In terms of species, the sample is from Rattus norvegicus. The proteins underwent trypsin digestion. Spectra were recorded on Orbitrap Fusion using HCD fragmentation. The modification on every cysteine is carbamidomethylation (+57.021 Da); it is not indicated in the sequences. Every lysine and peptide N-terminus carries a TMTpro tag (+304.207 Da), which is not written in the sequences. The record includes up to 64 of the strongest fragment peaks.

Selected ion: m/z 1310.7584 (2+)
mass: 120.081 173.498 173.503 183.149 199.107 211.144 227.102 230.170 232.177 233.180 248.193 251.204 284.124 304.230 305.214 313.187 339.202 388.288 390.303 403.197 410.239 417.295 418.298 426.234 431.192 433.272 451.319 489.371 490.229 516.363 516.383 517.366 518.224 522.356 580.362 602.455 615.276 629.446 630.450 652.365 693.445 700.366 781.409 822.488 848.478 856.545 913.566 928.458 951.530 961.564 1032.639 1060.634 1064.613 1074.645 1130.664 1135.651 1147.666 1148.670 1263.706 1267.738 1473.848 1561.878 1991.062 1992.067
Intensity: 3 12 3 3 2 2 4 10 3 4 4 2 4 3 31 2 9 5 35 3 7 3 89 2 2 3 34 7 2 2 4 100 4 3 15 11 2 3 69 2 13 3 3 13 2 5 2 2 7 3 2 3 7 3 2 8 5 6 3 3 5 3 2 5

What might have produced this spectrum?
IVLPEGFSPIQALEELEK [firm]

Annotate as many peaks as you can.
mz,ion
451.319,y1
580.362,y2
693.445,y3
822.488,y4
951.530,y5
1064.613,y6
1135.651,y7
1263.706,y8
1473.848,y10
1991.062,y15
418.298,b1
517.366,b2
630.450,b3
856.545,b5
913.566,b6
1060.634,b7
1147.666,b8
390.303,a1
489.371,a2
602.455,a3
1032.639,a7
183.149,internal-LP-CO
199.107,internal-PE-CO
211.144,internal-LP
227.102,internal-PE
284.124,internal-PEG
313.187,internal-IQA
339.202,internal-PIQ
410.239,internal-PIQA
426.234,internal-SPIQ
431.192,internal-PEGF
518.224,internal-PEGFS
615.276,internal-PEGFSP
652.365,internal-PIQALE
120.081,immonium F
305.214,cleaved tag
1148.670,b8 iso1

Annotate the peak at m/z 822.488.
The signal at m/z 822.488 is annotated y4: the last 4 residues (ELEK), charge 1+.

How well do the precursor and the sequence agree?
A theoretical m/z of 1310.7583 puts the error at +0.1 ppm.

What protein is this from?
WD repeat-containing protein 81 (Wdr81, D4A929), residues 713 to 730.

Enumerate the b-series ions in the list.
b1, b2, b3, b5, b6, b7 and b8.